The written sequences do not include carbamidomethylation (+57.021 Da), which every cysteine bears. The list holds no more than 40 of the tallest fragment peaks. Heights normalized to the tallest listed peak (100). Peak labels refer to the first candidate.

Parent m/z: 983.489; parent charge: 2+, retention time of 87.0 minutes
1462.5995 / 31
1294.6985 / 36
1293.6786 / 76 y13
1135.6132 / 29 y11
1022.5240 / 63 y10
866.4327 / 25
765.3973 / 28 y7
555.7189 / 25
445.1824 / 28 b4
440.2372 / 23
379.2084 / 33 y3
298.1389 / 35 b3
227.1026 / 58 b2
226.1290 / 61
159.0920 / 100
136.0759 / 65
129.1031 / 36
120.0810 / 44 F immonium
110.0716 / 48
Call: PEAM(ox)DLGTLSGIGTLDGFR
Chance of being right: 90%
Alternatives: n/a
Calculated monoisotopic mass: 1964.9513 Da; Precursor neutral mass: 1964.963 Da; Termini: one end was not made by the enzyme; Residues whose order the peaks leave open: P1-E2, D5-L6, G7-T8, S10-I12, G13-D16, G17-R19

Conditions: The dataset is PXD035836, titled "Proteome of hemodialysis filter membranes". Material from Homo sapiens was analysed. Digestion was done with trypsin. Fragmentation used: HCD.